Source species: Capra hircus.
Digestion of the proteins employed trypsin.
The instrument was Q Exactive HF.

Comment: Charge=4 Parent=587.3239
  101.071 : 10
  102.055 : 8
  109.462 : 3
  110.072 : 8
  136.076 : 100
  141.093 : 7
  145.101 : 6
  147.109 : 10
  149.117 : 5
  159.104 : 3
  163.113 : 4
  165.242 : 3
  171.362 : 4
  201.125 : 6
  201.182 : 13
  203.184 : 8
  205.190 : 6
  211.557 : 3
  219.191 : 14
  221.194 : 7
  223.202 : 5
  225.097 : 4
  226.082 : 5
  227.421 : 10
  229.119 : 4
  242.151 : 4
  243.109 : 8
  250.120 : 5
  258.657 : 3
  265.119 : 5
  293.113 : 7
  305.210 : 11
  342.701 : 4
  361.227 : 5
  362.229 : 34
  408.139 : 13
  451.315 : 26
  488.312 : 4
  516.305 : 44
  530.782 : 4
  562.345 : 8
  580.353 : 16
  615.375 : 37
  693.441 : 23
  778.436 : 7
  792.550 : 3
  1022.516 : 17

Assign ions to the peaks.
imm. Y 136.076 | b3 516.305 | b4 615.375 | b1 362.229 | y1 451.315 | y3 693.441 | b7 1022.516 | y2 580.353 | internal YED 408.139 | cleaved tag 305.210 | imm. Q 101.071 | y2-18 562.345 | imm. E 102.055 | internal QN 243.109 | b5 778.436 | internal YE 293.113 | internal YE-28 265.119 | internal LQ 242.151 | a3 488.312 | internal DL 229.119

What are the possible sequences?
1. (itraq8)-GPGVYEDLQNYILEK(itraq8): 99%

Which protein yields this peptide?
Thioredoxin related transmembrane protein 4 (TMX4, A0A452DY40), residues 125 to 139; the same sequence is also encoded elsewhere (other genes: 3).

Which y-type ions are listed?
y1, y2 and y3.

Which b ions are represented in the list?
b1, b3, b4, b5 and b7.

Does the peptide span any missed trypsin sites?
Zero missed sites.